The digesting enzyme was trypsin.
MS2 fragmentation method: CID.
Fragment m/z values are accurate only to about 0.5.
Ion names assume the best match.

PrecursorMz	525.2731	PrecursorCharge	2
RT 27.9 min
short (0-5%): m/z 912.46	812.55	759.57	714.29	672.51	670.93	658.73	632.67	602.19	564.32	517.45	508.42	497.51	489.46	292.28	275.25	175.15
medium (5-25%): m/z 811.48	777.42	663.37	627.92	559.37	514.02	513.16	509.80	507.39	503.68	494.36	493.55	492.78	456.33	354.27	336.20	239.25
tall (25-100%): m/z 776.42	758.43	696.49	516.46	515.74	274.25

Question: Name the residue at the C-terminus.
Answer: R, that is, arginine.

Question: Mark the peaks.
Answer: 175.15 [y(1)], 239.25 [b(2)], 274.25 [y(2)], 336.20 [b(3)-18], 354.27 [b(3)], 516.46 [precursor-18(2+)], 564.32 [b(5)], 696.49 [y(6)], 758.43 [b(7)-18], 759.57 [b(7)-18 iso1], 776.42 [b(7)], 777.42 [b(7) iso1], 811.48 [y(7)], 812.55 [y(7) iso1], 912.46 [y(8)]

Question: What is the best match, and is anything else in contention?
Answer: HTDPIPDVR (prob. 99%)